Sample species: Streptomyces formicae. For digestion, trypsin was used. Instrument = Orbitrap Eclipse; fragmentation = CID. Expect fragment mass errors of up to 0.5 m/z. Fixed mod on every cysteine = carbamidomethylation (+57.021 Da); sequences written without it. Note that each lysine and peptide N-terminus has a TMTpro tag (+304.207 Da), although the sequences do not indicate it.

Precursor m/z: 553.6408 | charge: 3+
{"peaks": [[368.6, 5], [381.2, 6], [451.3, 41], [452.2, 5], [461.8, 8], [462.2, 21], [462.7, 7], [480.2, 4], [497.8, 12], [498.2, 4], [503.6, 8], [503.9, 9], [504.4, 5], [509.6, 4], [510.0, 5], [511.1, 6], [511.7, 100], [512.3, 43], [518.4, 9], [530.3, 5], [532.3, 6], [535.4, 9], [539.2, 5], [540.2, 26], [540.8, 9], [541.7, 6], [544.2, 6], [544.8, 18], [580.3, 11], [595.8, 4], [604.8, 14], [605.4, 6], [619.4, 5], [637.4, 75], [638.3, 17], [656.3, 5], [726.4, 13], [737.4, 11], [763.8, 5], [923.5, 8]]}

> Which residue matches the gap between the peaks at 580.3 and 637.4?
Gap 57.1: glycine (G), residue mass 57.0.

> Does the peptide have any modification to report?
Yes. On the peptide: oxidation on M4.

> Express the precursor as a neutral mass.
Subtract 1.00728 from the m/z and multiply the result by 3: 1657.901 Da.

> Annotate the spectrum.
y1 (451.3); y2 (580.3); y3 (637.4); y5(2+) (461.8); y6(2+) (535.4); b4 (737.4); b5 (923.5); b6(2+) (511.7); b7(2+) (540.2); b8(2+) (604.8); y3-H2O (619.4); b8-H2O(2+) (595.8); y1+i (452.2); y3+i (638.3)

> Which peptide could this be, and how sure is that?
GDLM[+15.9949]WVGEK, high, 99%

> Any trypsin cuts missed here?
No.

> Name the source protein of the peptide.
Ferric nitrobindin-like protein (KY5_3785c, A0A291QBG2), residues 139 to 147; it is shared, with other genes numbering 1.